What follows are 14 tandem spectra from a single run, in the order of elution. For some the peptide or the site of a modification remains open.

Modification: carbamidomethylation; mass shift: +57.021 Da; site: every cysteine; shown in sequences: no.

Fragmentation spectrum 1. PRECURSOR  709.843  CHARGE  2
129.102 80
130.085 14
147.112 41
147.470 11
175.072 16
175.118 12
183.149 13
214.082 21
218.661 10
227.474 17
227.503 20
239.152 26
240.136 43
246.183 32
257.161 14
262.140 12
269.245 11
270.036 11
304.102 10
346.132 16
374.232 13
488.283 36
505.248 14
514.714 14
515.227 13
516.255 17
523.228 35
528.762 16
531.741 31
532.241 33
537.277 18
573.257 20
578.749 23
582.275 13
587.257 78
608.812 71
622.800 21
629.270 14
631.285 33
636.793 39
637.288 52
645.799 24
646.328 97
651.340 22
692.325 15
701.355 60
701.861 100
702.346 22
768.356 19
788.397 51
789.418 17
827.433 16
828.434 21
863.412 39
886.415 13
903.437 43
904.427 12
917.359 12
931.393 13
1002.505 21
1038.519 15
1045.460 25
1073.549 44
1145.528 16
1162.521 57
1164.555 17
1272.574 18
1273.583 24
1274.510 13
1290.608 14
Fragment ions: y1 at 147.112; y2 at 246.183; y4 at 488.283; y5 at 651.340; y6 at 788.397; y7 at 903.437; y8 at 1002.505; y9 at 1162.521; y10 at 1290.608; y10 2+ at 645.799; b2 at 257.161; b4 at 516.255; b5 at 631.285; b6 at 768.356; b7 at 931.393; b8 at 1045.460; b8 2+ at 523.228; b9 2+ at 587.257; b10 at 1272.574; b10 2+ at 636.793; y1-H2O at 129.102; y1-NH3 at 130.085; y7-NH3 at 886.415; y9-NH3 2+ at 573.257; y10-NH3 at 1273.583; y10-NH3 2+ at 637.288; b2-H2O at 239.152; b2-NH3 at 240.136; b8-NH3 2+ at 514.714; b9-NH3 2+ at 578.749; internal VDHY at 515.227
Hits:
1) KQCVDHYNQVK 99%
Molecular formula: C60H95N19O19S
Cleavages seen: 10 of 10
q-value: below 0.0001
Species: Bos taurus

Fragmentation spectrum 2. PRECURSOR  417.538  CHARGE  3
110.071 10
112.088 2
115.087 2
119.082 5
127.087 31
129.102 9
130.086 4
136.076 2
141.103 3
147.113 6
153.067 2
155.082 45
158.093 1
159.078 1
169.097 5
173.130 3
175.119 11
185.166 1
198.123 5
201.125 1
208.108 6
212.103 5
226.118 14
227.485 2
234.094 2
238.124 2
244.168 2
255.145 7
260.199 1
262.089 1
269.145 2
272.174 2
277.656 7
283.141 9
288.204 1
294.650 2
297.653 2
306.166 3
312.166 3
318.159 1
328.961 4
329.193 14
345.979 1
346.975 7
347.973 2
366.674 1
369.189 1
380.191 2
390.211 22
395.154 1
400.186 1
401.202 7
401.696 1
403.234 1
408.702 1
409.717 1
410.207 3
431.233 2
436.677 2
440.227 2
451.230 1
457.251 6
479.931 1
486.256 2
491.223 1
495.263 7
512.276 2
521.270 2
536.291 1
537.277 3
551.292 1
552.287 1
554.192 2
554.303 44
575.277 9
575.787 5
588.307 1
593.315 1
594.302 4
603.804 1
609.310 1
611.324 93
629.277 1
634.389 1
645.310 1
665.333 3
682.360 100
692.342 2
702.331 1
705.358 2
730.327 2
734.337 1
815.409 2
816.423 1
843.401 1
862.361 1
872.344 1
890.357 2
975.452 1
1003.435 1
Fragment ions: y1 at 147.113; y2 at 260.199; y4 at 521.270; y6 at 705.358; y7 2+ at 431.233; y8 2+ at 495.263; y9 2+ at 575.277; b6 at 730.327; b7 at 890.357; y1-H2O at 129.102; y1-NH3 at 130.086; y8-H2O 2+ at 486.256; b7-H2O at 872.344; b7-H2O 2+ at 436.677; a2 at 234.094; a6 at 702.331; a7 at 862.361; R-NH3 immonium at 112.088
Hits:
1) TCQRPSCTIK 90%
Molecular formula: C49H87N17O17S2
Cleavages seen: 8 of 9
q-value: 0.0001
Species: Bos taurus

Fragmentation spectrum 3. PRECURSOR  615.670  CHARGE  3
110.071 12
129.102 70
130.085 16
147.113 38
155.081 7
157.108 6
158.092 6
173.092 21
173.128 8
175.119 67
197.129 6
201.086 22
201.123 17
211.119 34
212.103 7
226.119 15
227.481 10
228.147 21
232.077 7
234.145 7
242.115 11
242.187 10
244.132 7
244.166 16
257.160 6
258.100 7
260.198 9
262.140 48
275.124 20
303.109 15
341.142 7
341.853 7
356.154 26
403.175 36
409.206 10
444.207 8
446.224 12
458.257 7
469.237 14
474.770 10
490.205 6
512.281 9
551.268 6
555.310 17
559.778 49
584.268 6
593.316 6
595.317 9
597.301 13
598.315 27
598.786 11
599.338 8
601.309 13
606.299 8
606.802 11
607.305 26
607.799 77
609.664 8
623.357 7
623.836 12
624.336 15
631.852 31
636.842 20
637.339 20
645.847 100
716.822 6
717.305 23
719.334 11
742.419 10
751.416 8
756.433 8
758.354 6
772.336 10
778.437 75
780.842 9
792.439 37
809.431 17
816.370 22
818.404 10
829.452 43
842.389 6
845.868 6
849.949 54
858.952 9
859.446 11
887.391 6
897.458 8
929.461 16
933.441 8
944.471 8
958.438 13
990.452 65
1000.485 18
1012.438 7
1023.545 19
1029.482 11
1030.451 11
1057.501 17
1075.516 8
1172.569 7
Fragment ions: y1 at 147.113; y2 at 262.140; y4 at 458.257; y5 at 555.310; y9 at 897.458; y12 2+ at 624.336; y16 2+ at 809.431; b2 at 228.147; b8 at 792.439; b9 2+ at 474.770; b12 2+ at 595.317; b13 2+ at 645.847; b17 2+ at 849.949; y1-H2O at 129.102; y1-NH3 at 130.085; y2-H2O at 244.132; b2-NH3 at 211.119; b13-H2O 2+ at 636.842; b13-NH3 2+ at 637.339; precursor-H2O 3+ at 609.664; internal PPVD at 409.206
Hits:
1) ARPTATPPRPSGTPPVDK 99%
Molecular formula: C80H133N25O25
Cleavages seen: 9 of 17
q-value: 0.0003
Species: Bos taurus
Likely co-fragmented peptide: RMDSPASAAAVR (2+, m/z 616.32): y1 at 175.119; b3 at 403.175; b4 at 490.205; y8 at 742.419; y9 at 829.452; y10 at 944.471; b10 at 958.438; b11 at 1057.501; y11 at 1075.516

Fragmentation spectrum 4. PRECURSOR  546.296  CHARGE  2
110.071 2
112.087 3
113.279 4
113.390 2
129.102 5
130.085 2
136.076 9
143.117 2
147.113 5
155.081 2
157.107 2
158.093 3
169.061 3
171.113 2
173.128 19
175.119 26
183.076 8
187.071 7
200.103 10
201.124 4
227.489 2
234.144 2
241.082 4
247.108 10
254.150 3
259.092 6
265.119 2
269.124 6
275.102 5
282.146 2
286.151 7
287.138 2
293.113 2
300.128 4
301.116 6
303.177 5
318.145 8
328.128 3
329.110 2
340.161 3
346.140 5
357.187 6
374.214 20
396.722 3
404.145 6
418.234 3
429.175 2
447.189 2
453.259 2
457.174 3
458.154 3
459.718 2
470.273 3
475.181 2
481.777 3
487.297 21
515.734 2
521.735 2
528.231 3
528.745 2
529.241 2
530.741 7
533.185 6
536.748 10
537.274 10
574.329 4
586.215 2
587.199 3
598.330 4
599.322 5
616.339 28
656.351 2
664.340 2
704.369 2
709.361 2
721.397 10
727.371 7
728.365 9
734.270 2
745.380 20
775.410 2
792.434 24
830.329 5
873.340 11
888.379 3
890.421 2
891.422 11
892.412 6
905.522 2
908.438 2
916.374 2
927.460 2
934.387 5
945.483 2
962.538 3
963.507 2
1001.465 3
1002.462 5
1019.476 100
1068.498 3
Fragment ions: y1 at 147.113; y2 at 234.144; y4 at 418.234; y5 at 574.329; y6 at 721.397; y7 at 792.434; y7 2+ at 396.722; y8 at 905.522; y8 2+ at 453.259; y9 at 962.538; y9 2+ at 481.777; b2 at 187.071; b9 at 945.483; y1-H2O at 129.102; y1-NH3 at 130.085; y6-NH3 at 704.369; y7-NH3 at 775.410; b2-H2O at 169.061; b3-H2O at 282.146; b6-H2O at 656.351; b9-H2O at 927.460; R-NH3 immonium at 112.087
Hits:
1) EGIAFRPSSK 90%
Molecular formula: C48H78N14O15
Cleavages seen: 8 of 9
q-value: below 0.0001
Species: Bos taurus

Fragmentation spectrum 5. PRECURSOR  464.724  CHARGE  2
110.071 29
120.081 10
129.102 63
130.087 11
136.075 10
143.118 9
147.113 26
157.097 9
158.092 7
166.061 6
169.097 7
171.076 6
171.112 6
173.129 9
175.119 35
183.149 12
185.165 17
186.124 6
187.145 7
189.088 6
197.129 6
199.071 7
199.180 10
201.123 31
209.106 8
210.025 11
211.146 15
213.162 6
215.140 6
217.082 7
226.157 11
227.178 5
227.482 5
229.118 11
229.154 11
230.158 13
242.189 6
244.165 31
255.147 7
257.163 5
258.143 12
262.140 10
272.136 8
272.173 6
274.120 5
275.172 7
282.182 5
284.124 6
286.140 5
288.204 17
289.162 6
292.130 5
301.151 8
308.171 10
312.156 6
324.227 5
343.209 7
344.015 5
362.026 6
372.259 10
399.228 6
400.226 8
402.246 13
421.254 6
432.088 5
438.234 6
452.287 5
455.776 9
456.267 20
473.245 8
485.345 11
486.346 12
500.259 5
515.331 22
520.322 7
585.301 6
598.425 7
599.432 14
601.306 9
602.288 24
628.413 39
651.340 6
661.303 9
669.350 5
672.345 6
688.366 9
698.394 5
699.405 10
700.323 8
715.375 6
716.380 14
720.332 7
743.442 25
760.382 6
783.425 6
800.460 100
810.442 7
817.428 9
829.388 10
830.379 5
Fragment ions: y1 at 147.113; y2 at 275.172; y3 at 438.234; y4 at 585.301; y5 at 700.323; y6 at 829.388; b2 at 229.118; y1-H2O at 129.102; y1-NH3 at 130.087; y2-H2O at 257.163; y2-NH3 at 258.143; a2 at 201.123; F immonium at 120.081; Y immonium at 136.075
Hits:
1) VEDFYQK 90%
Molecular formula: C43H61N9O14
Cleavages seen: 6 of 6
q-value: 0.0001
Species: Bos taurus

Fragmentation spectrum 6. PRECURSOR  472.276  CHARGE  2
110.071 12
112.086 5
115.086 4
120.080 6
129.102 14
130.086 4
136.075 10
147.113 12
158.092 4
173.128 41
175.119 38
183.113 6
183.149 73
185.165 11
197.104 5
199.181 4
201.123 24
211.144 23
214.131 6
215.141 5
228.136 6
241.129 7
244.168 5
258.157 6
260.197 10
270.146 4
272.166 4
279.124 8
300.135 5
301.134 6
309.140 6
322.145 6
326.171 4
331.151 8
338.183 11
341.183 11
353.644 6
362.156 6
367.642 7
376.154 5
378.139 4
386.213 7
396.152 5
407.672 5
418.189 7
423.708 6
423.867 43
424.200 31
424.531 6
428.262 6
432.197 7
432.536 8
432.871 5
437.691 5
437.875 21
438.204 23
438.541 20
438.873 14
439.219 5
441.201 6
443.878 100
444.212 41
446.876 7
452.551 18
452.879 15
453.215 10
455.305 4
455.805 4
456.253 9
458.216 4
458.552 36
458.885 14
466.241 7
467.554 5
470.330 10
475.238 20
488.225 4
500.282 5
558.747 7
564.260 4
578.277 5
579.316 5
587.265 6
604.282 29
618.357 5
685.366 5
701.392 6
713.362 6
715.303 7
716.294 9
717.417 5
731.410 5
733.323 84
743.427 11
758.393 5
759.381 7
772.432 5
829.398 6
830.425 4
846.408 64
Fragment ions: y1 at 147.113; y2 at 260.197; y6 at 743.427; b2 at 201.123; b3 at 338.183; y1-H2O at 129.102; y1-NH3 at 130.086; b2-H2O at 183.113; a2 at 173.128; H immonium at 110.071
Hits:
1) SIHMKSLK 45%
2) none of these 55%

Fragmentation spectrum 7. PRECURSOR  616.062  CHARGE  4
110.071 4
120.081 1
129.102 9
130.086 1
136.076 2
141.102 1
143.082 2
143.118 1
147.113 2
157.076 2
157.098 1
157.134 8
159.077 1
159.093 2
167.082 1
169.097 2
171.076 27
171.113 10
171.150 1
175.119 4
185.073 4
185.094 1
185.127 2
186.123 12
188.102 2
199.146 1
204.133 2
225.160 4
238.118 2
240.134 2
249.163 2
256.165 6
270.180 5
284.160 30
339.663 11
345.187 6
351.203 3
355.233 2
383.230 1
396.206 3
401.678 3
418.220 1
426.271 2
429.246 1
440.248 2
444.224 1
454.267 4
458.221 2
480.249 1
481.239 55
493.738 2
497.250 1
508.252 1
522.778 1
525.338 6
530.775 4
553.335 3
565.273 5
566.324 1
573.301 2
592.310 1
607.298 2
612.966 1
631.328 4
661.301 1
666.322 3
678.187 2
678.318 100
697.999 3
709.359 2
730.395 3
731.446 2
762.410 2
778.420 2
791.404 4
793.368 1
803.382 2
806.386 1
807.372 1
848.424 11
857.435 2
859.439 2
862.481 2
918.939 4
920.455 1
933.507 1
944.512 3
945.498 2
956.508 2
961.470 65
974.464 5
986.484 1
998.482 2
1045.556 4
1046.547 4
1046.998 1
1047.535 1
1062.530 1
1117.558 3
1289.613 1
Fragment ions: y1 at 147.113; y2 at 204.133; y3 at 351.203; y4 at 480.249; y5 at 666.322; y6 at 803.382; y13 2+ at 806.386; y15 2+ at 918.939; y15 3+ at 612.966; y18 3+ at 697.999; b2 at 185.127; b14 2+ at 709.359; y1-H2O at 129.102; y1-NH3 at 130.086; y2-H2O at 186.123; b19-H2O 2+ at 1046.998; a2 at 157.134; H immonium at 110.071; F immonium at 120.081; W immonium at 159.093
Hits:
1) AIGKPSAPQSHEVDLQHWEFGK 90%
Molecular formula: C111H165N31O33
Cleavages seen: 11 of 21
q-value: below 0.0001
Species: Bos taurus

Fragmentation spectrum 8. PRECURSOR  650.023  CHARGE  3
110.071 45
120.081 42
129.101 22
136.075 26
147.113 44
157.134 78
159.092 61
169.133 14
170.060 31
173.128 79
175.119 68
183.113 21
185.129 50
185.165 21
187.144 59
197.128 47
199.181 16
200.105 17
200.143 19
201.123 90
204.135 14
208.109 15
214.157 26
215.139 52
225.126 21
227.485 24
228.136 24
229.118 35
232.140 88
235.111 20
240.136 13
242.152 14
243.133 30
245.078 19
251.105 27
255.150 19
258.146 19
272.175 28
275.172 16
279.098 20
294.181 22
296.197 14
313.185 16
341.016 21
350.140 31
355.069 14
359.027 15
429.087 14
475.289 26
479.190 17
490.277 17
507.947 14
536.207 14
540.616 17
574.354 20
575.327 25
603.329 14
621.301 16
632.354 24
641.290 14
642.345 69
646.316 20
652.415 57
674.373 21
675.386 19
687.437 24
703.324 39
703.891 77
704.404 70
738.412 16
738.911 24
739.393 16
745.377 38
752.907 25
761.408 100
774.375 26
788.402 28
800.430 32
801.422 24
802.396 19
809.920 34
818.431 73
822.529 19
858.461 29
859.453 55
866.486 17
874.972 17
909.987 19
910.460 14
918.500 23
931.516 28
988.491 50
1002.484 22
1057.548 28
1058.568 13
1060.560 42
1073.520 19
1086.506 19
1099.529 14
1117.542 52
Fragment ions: y1 at 175.119; y2 at 232.140; y10 2+ at 575.327; y12 2+ at 675.386; y13 2+ at 703.891; b2 at 201.123; b2-H2O at 183.113; b3-H2O at 296.197; a2 at 173.128; H immonium at 110.071
Hits:
1) LSLNNGSITHLVVRPDGR 90%
Molecular formula: C83H142N28O26
Cleavages seen: 6 of 17
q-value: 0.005
Species: Bos taurus

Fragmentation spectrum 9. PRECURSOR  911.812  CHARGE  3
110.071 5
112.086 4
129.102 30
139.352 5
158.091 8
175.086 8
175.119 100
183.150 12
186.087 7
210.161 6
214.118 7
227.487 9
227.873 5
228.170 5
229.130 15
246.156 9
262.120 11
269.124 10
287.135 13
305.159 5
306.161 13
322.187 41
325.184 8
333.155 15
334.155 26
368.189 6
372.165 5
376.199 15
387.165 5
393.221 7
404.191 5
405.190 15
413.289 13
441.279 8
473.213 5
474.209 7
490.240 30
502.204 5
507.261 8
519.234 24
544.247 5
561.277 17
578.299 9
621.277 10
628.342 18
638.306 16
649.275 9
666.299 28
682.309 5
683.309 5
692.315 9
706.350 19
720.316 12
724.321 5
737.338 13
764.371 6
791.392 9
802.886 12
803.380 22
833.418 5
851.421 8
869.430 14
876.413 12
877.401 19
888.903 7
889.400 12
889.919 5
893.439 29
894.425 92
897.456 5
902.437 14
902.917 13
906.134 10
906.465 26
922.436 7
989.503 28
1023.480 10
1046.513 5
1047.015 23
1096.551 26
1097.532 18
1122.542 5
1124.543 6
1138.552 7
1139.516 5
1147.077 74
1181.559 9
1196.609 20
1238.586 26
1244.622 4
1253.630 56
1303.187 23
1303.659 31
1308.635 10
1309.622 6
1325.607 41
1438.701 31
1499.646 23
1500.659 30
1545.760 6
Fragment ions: y1 at 175.119; y6 at 706.350; y8 at 906.465; y10 at 1122.542; y15 at 1545.760; y18 2+ at 989.503; y19 2+ at 1047.015; y20 2+ at 1096.551; y21 2+ at 1147.077; y22 2+ at 1196.609; y23 2+ at 1253.630; b2 at 228.170; b4 at 441.279; y1-NH3 at 158.091; y2-NH3 at 287.135; y15-H2O 2+ at 764.371; y21-NH3 2+ at 1138.552; y23-H2O 2+ at 1244.622; b2-H2O at 210.161; b3-NH3 at 325.184; a4 at 413.289; precursor-NH3 3+ at 906.134; R-NH3 immonium at 112.086
Hits:
1) KVNVTVDYIRPASPATDTVPAFSER 99%
Molecular formula: C121H193N33O39
Cleavages seen: 11 of 24
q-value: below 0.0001
Species: Bos taurus

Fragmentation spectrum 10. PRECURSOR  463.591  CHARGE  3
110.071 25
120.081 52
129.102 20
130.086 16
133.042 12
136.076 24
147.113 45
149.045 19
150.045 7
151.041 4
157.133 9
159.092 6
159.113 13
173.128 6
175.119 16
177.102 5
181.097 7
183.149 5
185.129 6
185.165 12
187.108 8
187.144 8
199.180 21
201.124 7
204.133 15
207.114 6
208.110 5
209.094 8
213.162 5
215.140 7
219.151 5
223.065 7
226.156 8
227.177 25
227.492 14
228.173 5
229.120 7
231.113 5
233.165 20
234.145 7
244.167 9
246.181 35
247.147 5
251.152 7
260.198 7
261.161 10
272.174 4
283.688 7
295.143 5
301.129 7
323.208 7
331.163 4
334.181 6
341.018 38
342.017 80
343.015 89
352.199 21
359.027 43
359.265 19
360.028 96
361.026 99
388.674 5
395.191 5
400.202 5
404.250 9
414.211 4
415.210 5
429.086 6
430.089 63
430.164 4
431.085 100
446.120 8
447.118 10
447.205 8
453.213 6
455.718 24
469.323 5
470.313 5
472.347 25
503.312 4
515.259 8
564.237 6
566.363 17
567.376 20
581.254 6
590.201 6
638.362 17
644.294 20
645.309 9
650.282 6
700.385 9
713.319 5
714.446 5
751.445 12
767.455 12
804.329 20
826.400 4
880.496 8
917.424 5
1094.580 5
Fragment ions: y1 at 147.113; y2 at 246.181; y3 at 359.265; y4 at 472.347; b2 at 215.140; b3 at 352.199; b4 at 515.259; b5 at 644.294; b6 at 804.329; b7 at 917.424; y1-H2O at 129.102; y1-NH3 at 130.086; b3-H2O at 334.181; a2 at 187.144; H immonium at 110.071; C(cam) immonium at 133.042; Y immonium at 136.076
Hits:
1) TLHYECIILVK 99%
Molecular formula: C64H105N15O17S
Cleavages seen: 9 of 10
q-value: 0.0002
Species: Bos taurus

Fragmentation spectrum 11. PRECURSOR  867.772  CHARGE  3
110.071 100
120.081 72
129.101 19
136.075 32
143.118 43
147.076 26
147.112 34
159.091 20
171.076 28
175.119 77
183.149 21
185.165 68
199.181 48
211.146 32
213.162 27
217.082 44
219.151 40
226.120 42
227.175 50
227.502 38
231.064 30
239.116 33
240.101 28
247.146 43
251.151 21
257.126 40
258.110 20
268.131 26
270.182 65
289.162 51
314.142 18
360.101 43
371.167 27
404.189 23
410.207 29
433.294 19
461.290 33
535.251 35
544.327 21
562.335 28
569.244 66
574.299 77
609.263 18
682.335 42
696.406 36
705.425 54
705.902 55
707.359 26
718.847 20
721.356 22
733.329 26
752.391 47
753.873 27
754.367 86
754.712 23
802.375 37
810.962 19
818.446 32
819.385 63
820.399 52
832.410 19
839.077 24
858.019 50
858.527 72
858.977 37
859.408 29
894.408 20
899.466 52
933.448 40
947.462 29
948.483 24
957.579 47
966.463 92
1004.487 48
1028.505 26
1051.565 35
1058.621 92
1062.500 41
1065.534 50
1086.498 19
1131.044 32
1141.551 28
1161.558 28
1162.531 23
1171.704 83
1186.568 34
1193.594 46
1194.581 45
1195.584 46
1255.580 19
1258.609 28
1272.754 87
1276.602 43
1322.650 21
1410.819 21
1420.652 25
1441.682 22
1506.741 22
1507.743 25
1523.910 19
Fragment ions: y1 at 147.112; y6 at 733.329; y7 at 832.410; y8 at 933.448; y9 at 1004.487; y10 at 1141.551; y11 at 1255.580; y12 at 1441.682; y16 2+ at 948.483; y19 2+ at 1131.044; b2 at 213.162; b3 at 270.182; y1-H2O at 129.101; y21-NH3 2+ at 1186.568; a2 at 185.165; H immonium at 110.071; W immonium at 159.091
Hits:
1) IVGAPMHDLLLWNHATVTTCHSK 99%
Molecular formula: C115H181N33O32S2
Cleavages seen: 12 of 22
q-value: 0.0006
Species: Bos taurus

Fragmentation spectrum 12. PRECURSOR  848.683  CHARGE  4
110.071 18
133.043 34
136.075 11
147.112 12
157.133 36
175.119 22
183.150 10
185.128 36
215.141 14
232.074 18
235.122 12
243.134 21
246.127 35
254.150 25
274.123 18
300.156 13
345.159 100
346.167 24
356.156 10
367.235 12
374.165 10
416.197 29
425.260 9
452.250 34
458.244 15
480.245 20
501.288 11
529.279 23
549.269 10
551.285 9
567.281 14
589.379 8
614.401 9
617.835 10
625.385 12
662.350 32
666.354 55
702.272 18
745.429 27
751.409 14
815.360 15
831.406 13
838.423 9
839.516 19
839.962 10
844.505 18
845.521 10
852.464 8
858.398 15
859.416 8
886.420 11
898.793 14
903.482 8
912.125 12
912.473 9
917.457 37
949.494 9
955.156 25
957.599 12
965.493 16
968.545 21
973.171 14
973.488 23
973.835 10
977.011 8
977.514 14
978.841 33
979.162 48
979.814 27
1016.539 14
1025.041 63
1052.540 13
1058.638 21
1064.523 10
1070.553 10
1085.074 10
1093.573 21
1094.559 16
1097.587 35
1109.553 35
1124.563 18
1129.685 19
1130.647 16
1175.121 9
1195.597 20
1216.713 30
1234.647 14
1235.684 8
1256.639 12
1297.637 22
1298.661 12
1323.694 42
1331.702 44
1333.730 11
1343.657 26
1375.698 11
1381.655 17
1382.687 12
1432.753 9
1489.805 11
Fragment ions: y1 at 175.119; y3 at 425.260; y5 at 625.385; y7 at 839.516; y8 at 968.545; y9 at 1097.587; y10 at 1234.647; y10 2+ at 617.835; y11 at 1331.702; y11 2+ at 666.354; y13 at 1489.805; y15 2+ at 852.464; y18 2+ at 1025.041; y19 2+ at 1093.573; y20 2+ at 1175.121; y24 2+ at 1375.698; y24 3+ at 917.457; y25 3+ at 955.156; y26 3+ at 978.841; y27 3+ at 1016.539; b2 at 185.128; b3 at 345.159; b4 at 458.244; b5 at 529.279; b12 at 1343.657; y19-NH3 2+ at 1085.074; a2 at 157.133; a5 at 501.288; internal ACLA at 416.197; H immonium at 110.071; C(cam) immonium at 133.043; Y immonium at 136.075
Hits:
1) IACLALGTNEYHPFTLTSAPHEETLSLHIR 99%
Molecular formula: C151H235N41O46S
Cleavages seen: 18 of 29
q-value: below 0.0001
Species: Bos taurus

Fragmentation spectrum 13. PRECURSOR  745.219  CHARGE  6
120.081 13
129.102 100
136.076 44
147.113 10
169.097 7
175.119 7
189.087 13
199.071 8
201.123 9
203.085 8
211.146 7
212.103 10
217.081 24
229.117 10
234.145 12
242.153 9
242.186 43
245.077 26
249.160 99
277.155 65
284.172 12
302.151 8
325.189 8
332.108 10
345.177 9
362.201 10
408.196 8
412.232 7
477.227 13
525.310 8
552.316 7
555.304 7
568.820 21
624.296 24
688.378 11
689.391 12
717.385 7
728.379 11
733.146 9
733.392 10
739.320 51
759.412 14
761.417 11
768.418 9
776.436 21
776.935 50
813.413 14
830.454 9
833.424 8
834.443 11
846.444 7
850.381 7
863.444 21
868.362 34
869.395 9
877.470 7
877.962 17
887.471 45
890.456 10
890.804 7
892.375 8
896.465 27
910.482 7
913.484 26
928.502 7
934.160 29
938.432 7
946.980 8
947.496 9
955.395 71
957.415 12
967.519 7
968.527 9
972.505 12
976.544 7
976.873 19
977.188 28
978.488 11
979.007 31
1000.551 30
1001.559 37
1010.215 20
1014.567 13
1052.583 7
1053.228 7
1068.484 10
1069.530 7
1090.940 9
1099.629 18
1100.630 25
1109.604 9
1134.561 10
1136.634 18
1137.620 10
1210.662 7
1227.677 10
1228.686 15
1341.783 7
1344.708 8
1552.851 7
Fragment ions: y1 at 147.113; y2 at 234.145; y3 at 362.201; y4 at 477.227; y5 at 624.296; y6 at 739.320; y7 at 868.362; y8 at 955.395; y9 at 1068.484; b2 at 242.186; b27 3+ at 976.873; b28 3+ at 1014.567; y1-H2O at 129.102; y3-NH3 at 345.177; y15-NH3 2+ at 869.395; F immonium at 120.081
Hits:
1) LKPATDKDGKPLLPEAEEKPKPLSESELIDELSEDFDQSK 90%
Molecular formula: C196H317N47O71
Cleavages seen: 12 of 39
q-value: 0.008

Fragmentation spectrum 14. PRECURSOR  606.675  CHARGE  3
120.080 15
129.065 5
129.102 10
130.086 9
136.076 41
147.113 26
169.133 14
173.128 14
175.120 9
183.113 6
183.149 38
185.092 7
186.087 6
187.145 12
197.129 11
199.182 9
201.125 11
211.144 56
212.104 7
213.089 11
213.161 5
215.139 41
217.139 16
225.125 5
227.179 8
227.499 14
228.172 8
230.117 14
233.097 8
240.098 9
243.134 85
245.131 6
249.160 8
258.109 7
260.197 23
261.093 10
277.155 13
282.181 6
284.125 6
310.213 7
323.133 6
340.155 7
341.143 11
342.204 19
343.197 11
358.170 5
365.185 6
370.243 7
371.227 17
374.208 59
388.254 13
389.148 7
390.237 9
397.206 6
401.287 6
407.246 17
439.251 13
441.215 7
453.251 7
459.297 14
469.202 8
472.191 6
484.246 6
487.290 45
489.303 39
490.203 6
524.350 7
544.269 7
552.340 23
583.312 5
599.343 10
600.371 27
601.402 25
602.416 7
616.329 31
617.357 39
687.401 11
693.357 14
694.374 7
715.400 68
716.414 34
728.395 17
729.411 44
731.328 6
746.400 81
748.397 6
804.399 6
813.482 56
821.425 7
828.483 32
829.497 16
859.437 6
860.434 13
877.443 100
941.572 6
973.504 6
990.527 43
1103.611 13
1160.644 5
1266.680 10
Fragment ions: y1 at 147.113; y2 at 260.197; y3 at 388.254; y4 at 489.303; y5 at 617.357; y6 at 746.400; y7 at 877.443; y8 at 990.527; y9 at 1103.611; y10 at 1266.680; b2 at 243.134; b3 at 342.204; b4 at 439.251; b5 at 552.340; b6 at 715.400; b7 at 828.483; b8 at 941.572; y1-H2O at 129.102; y1-NH3 at 130.086; y3-H2O at 370.243; y3-NH3 at 371.227; y5-H2O at 599.343; y6-H2O at 728.395; y7-H2O at 859.437; y8-NH3 at 973.504; b2-H2O at 225.125; a2 at 215.139; internal VP-CO at 169.133; internal PL-CO at 183.149; internal VP at 197.129; internal PL at 211.144; internal LM-CO at 217.139; internal EQ-H2O at 240.098; internal LM at 245.131; internal LY-CO at 249.160; internal EQ at 258.109; internal LY at 277.155; internal VPL at 310.213; internal TQL at 343.197; internal QTQ at 358.170; internal PLY at 374.208; internal MEQ at 389.148; internal LYL at 390.237; internal PLYL at 487.290; internal PLYLL at 600.371; Y immonium at 136.076
Hits:
1) IEVPLYLLMEQTQLK 99%
Molecular formula: C84H140N18O24S
Cleavages seen: 13 of 14
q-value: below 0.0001
Species: Bos taurus

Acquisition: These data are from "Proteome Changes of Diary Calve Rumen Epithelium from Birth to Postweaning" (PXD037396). The sample was obtained from Bos taurus. The digesting enzyme was trypsin. Note that the data were acquired on Q Exactive HF with HCD fragmentation.